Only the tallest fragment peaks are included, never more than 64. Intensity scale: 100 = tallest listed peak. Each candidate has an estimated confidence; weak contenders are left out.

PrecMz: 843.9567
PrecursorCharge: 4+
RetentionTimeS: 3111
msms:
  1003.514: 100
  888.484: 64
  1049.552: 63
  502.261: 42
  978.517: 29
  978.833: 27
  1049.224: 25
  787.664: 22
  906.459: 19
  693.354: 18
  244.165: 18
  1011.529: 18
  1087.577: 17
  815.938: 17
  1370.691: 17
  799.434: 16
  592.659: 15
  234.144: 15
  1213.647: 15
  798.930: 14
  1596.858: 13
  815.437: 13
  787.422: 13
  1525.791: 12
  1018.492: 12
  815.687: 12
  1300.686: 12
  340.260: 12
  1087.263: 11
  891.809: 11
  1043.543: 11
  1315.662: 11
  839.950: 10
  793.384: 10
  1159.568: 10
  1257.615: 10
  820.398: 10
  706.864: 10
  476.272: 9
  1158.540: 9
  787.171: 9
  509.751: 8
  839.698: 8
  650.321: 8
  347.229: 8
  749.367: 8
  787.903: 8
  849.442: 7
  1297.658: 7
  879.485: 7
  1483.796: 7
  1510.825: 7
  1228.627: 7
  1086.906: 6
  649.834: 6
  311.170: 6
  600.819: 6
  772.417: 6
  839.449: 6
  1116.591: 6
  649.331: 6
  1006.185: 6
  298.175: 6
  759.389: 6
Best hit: ILLVAKREVENSEDPKFREAVKAASDELSK selected as M+1
Chance of being right: 85%
Intensity explained: 44%
Organism: Homo sapiens
Neutral mass: 3371.798 Da (M+1 peak)
Stretches of unproven order: A5-D14, K16-K22, A24-D26, S29-K30
Matched peaks: y2 at 234.144; y3 at 347.229; y4 at 476.272; y7 at 749.367; y8 at 820.398; y15++ at 839.950; y16++ at 888.484; y16+++ at 592.659; y26+++ at 978.517; y27+++ at 1011.529; y28+++ at 1049.224; y28++++ at 787.171; y29+++ at 1086.906; y29++++ at 815.437; b3 at 340.260; b14 at 1596.858; b14++ at 798.930; y16-H2O++ at 879.485; prec-NH3++++ at 839.449; y28++++ isotope at 787.422; b14++ isotope at 799.434; y29++++ isotope at 815.687; y29++++ 2nd isotope at 815.938; prec-NH3++++ isotope at 839.698; y28+++ isotope at 1049.552

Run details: The sample was taken from Homo sapiens. Sample details: clinical group: rheumatoid arthritis; material: CD14+ monocytes; method: LC-MS/MS Q Exactive. Enzyme: trypsin. Fragmentation type: HCD.